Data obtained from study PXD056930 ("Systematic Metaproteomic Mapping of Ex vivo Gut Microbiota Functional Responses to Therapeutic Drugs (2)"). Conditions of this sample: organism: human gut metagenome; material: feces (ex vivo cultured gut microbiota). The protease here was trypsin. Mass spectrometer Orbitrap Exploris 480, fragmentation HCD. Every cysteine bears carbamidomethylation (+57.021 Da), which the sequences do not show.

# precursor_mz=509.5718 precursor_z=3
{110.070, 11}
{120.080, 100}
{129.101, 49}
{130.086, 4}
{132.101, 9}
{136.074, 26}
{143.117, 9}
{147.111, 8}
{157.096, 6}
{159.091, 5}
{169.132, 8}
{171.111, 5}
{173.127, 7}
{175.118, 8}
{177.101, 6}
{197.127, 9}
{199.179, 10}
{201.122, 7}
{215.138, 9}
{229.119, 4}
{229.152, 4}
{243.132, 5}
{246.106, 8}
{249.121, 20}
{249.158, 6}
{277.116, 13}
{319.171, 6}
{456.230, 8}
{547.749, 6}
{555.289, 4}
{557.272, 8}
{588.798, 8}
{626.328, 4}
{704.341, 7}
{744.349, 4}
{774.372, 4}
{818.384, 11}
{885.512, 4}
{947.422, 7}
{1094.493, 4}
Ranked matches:
1. GVFEFENFTHGSR	99%
Modified residues: none | Formula: C69H95N19O21 | Monoisotopic mass: 1525.6950 Da | Error: -0.9 ppm | Cleavages seen: 9 of 12 | Neutral mass: 1525.694 Da | Residues the ladder does not order: G1-V2, F3-E4, G11-S12
What each peak is:
imm. F 120.080
a2+ 129.101
internal FT 249.121
internal FE 277.116
imm. H 110.070
y7+ 818.384
y1+ 175.118
y4+ 456.230
y5+ 557.272
y6+ 704.341
y8+ 947.422
b2+ 157.096
y3+ 319.171
y9++ 547.749
y9+ 1094.493